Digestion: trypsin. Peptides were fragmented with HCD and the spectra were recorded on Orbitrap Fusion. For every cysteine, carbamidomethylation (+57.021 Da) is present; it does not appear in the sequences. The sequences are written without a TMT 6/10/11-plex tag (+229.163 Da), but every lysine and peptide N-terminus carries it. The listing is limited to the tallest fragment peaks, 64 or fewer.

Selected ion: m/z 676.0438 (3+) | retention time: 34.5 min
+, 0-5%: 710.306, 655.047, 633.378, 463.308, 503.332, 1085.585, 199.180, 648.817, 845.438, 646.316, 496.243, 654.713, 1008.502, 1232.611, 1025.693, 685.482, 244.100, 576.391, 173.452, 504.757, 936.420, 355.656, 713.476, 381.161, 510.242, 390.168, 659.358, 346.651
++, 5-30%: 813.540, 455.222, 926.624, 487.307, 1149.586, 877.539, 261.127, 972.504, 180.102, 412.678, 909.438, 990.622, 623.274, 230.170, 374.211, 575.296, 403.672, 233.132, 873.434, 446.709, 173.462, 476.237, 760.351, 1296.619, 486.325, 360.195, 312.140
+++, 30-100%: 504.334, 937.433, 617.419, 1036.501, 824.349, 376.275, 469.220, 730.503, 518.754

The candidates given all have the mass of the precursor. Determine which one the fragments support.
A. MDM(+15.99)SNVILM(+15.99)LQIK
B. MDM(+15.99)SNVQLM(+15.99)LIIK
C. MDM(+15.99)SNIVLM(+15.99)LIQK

C, sequence MDM(+15.99)SNIVLM(+15.99)LIQK. Ion types: b and y; matched: 12 for A, 5 for B and 14 for C.

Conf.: 0.95
Marked peaks: y1 at 376.275; y2 at 504.334; y3 at 617.419; y4 at 730.503; y5 at 877.539; y6 at 990.622; b2 at 476.237; b3 at 623.274; b4 at 710.306; b5 at 824.349; b6 at 937.433; b7 at 1036.501; b8 at 1149.586; b9 at 1296.619; y2-H2O at 486.325; y2-NH3 at 487.307; y4-NH3 at 713.476; y5-CH4SO at 813.540; y6-CH4SO at 926.624; y7-CH4SO at 1025.693; b5-CH4SO at 760.351; b6-CH4SO at 873.434; b7-CH4SO at 972.504; b8-CH4SO at 1085.585; a6 at 909.438; a7 at 1008.502; prec-CH4SO 3+ at 654.713; internal LM(+15.99)-CO at 233.132; internal LM(+15.99) at 261.127; internal VLM(+15.99) at 360.195; internal LM(+15.99)L at 374.211; tag ion at 230.170; prec-CH4SO 3+ isotope at 655.047